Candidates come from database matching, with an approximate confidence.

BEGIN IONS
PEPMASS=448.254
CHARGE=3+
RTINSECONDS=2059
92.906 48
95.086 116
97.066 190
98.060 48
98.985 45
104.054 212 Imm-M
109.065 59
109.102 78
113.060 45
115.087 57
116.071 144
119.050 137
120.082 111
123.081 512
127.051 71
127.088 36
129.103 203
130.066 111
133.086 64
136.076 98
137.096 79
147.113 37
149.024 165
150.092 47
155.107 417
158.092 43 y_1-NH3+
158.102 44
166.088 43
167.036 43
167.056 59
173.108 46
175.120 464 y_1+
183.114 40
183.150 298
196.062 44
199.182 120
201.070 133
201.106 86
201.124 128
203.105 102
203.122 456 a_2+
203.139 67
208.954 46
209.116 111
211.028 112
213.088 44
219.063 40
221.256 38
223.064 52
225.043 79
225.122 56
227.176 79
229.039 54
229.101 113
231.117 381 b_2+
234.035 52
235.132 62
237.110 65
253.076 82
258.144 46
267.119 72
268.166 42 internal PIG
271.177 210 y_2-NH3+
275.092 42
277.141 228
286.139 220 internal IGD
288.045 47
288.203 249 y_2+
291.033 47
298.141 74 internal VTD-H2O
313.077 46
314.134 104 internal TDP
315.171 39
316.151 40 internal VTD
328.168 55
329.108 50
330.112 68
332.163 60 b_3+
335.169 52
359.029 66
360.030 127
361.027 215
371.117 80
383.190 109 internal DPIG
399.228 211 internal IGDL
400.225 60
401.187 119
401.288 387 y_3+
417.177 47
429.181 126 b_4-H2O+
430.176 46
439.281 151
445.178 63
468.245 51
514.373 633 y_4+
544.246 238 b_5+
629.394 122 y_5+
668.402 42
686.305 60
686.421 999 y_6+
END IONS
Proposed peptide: MVTDPIGDLLIR, probability 99%
Mods: none; Chemical formula: C59H103N15O18S; Share of listed intensity explained: 43%; Cleavages seen: 9 of 11; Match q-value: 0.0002; Taxon: Nitrospira moscoviensis; Precursor neutral mass: 1341.740 Da; Residues whose order the peaks leave open: M1-V2, D4-P5

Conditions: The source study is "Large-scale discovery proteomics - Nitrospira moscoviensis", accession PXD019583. Derived from Nitrospira moscoviensis. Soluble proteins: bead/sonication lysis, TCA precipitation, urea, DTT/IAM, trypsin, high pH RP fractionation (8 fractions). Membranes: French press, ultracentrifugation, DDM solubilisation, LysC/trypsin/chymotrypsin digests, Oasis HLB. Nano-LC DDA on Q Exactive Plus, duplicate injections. Conditions of this sample: strain: M-1; genome: NZ_CP011801.1; material: cells; medium: NOB mineral salts medium with nitrite; setting: membrane bioreactor, steady state; extract: membrane protein fraction (DDM solubilised). Digestion protease: trypsin.